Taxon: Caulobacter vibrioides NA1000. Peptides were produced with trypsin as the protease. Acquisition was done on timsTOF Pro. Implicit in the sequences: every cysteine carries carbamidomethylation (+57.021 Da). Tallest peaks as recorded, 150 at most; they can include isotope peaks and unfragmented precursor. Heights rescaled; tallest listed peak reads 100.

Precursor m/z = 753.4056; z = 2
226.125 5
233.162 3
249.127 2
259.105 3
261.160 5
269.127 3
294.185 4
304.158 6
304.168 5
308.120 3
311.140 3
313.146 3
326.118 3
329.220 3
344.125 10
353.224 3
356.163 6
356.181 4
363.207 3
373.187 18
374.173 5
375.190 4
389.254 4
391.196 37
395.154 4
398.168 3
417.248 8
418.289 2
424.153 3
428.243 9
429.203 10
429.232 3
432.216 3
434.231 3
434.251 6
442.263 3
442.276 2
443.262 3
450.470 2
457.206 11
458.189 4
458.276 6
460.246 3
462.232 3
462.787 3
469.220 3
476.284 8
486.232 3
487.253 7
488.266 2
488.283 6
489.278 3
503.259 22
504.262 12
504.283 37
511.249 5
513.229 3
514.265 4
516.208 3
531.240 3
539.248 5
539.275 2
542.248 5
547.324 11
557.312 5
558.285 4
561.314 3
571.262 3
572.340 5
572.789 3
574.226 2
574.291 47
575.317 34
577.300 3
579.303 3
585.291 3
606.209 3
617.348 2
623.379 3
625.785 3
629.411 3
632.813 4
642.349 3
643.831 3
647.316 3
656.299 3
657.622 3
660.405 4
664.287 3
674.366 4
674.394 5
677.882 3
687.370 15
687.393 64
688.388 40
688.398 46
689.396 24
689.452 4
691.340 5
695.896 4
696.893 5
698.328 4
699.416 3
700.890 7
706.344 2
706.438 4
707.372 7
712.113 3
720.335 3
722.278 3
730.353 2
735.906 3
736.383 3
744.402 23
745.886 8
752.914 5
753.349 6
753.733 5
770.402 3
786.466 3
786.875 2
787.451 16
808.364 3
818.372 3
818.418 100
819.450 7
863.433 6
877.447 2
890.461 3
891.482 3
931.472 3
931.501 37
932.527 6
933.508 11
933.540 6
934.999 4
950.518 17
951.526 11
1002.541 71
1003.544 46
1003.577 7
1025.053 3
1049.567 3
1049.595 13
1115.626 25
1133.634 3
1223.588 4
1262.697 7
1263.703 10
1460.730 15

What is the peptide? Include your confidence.
DKFLAIMLAQAER
Confidence: 0.90

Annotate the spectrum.
304.158: y2
503.259: y4
574.291: y5
687.370: y6
818.418: y7
931.501: y8
1002.541: y9
1115.626: y10
1262.697: y11
695.896: y12^2
391.196: b3
504.283: b4
575.317: b5
819.450: b7
932.527: b8
1003.577: b9
486.232: y4-NH3
687.393: y12-NH3^2
373.187: b3-H2O
374.173: b3-NH3
487.253: b4-NH3
557.312: b5-H2O
558.285: b5-NH3
363.207: a3
476.284: a4
547.324: a5
744.402: precursor-H2O^2
261.160: internal-FL
389.254: internal-KFL
504.262: y4 isotope
1003.544: y9 isotope
1263.703: y11 isotope

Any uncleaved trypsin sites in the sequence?
1 skipped, after K2.